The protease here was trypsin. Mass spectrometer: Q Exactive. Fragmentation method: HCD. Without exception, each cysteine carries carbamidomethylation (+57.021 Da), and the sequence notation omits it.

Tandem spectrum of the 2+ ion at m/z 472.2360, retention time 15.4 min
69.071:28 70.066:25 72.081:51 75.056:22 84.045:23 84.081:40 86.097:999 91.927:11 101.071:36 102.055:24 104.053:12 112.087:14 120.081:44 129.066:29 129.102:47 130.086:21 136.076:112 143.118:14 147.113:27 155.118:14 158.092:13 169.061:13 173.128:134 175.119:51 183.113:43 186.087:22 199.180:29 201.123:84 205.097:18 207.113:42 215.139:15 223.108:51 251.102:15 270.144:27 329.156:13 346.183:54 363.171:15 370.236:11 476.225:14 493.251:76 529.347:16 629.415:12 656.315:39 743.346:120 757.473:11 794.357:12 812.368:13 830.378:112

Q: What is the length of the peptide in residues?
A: A total of 8 residues.

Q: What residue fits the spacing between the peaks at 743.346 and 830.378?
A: The gap is 87.032, which matches serine (S), residue mass 87.032.

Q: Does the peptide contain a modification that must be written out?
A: None to report.

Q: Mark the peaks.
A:
86.10	imm(L/I)
112.09	imm(R-NH3)
120.08	imm(F)
136.08	imm(Y)
158.09	y1-NH3
173.13	a2
175.12	y1
183.11	b2-H2O
201.12	b2
205.10	internal-FG
223.11	internal-SY-CO
251.10	internal-SY
270.14	b3-H2O
329.16	y3-NH3
346.18	y3
363.17	y6-H2O^2
476.23	y4-NH3
493.25	y4
656.32	y5
743.35	y6
812.37	y7-H2O
830.38	y7

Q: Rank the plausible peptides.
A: ISSYFGNR
Conf.: very strong